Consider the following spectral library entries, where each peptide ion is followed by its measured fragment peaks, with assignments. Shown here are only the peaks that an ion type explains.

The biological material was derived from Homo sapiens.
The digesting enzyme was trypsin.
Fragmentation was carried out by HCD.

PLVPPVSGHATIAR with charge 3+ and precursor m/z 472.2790
* 159.113 (Intensität 16) = int(VS-CO)
* 169.134 (Intensität 20) = int(VP-CO)
* 175.119 (Intensität 9) = y1
* 183.149 (Intensität 69) = a2
* 185.128 (Intensität 5) = int(IA)
* 187.108 (Intensität 27) = int(VS)
* 197.129 (Intensität 15) = int(VP)
* 209.104 (Intensität 5) = int(HA)
* 211.144 (Intensität 89) = b2
* 294.181 (Intensität 7) = int(VPP)
* 310.213 (Intensität 11) = b3
* 369.210 (Intensität 6) = y11^3
* 406.722 (Intensität 9) = y8^2
* 456.257 (Intensität 5) = y9^2
* 460.288 (Intensität 9) = y4
* 504.783 (Intensität 43) = y10^2
* 531.327 (Intensität 12) = y5
* 553.310 (Intensität 100) = y11^2
* 668.388 (Intensität 5) = y6
* 725.409 (Intensität 7) = y7
* 812.438 (Intensität 22) = y8
* 911.507 (Intensität 9) = y9
* 1008.559 (Intensität 27) = y10
Chance of being right: 0.99

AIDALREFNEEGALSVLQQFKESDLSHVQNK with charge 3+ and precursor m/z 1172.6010
* 129.102 (Intensität 45) = y1-H2O
* 157.133 (Intensität 38) = a2
* 242.150 (Intensität 35) = int(LQ)
* 261.155 (Intensität 65) = y2
* 300.155 (Intensität 29) = b3
* 371.205 (Intensität 64) = y3-H2O
* 372.187 (Intensität 92) = y3-NH3
* 389.214 (Intensität 93) = y3
* 488.282 (Intensität 86) = y4
* 625.341 (Intensität 62) = y5
* 673.322 (Intensität 96) = b12^2
* 708.840 (Intensität 77) = b13^2
* 712.373 (Intensität 56) = y6
* 799.893 (Intensität 53) = b15-H2O^2
* 808.898 (Intensität 29) = b15^2
* 825.456 (Intensität 60) = y7
* 916.489 (Intensität 33) = b8
* 1027.515 (Intensität 58) = y9
* 1030.531 (Intensität 35) = b9
* 1156.557 (Intensität 70) = y10
* 1159.572 (Intensität 51) = b10
* 1166.924 (Intensität 59) = parent-NH3^3
* 1284.652 (Intensität 63) = y11
* 1288.615 (Intensität 58) = b11
* 1345.638 (Intensität 35) = b12
* 1346.164 (Intensität 31) = b24^2
* 1346.660 (Intensität 69) = b24^2 isotope
* 1416.674 (Intensität 100) = b13
* 1431.720 (Intensität 67) = y12
* 1501.761 (Intensität 41) = a14
* 1529.758 (Intensität 54) = b14
* 1542.756 (Intensität 38) = y13-NH3
* 1564.788 (Intensität 48) = y27-NH3^2
* 1616.788 (Intensität 39) = b15
* 1687.850 (Intensität 52) = y14
* 1715.856 (Intensität 50) = b16
* 1800.930 (Intensität 35) = y15
* 1828.942 (Intensität 37) = b17
Chance of being right: 0.99

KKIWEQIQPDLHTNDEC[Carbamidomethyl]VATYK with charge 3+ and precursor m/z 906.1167
* 110.071 (Intensität 36) = Imm-H
* 129.102 (Intensität 86) = b2^2
* 136.075 (Intensität 49) = Imm-Y
* 147.112 (Intensität 28) = y1
* 251.149 (Intensität 26) = int(LH)
* 257.196 (Intensität 49) = b2
* 310.175 (Intensität 47) = y2
* 352.270 (Intensität 19) = b3-H2O
* 370.279 (Intensität 49) = b3
* 411.222 (Intensität 32) = y3
* 482.262 (Intensität 25) = y4
* 556.360 (Intensität 22) = b4
* 669.289 (Intensität 45) = y11^2
* 716.829 (Intensität 19) = y12-H2O^2
* 717.324 (Intensität 22) = y12-NH3^2
* 725.833 (Intensität 72) = y12^2
* 758.917 (Intensität 22) = b12^2
* 831.875 (Intensität 58) = y14^2
* 870.403 (Intensität 21) = y7
* 887.385 (Intensität 24) = y15-NH3^2
* 900.115 (Intensität 34) = parent-H2O^3
* 900.445 (Intensität 100) = parent-NH3^3
* 926.544 (Intensität 28) = b7
* 1054.605 (Intensität 46) = b8
* 1099.460 (Intensität 29) = y9
* 1174.026 (Intensität 25) = y19^2
* 1174.531 (Intensität 63) = y19^2 isotope
* 1200.518 (Intensität 77) = y10
* 1230.586 (Intensität 43) = y20^2
* 1266.679 (Intensität 53) = b10
* 1337.569 (Intensität 27) = y11
* 1379.780 (Intensität 23) = b11
* 1662.745 (Intensität 30) = y14
Chance of being right: 0.99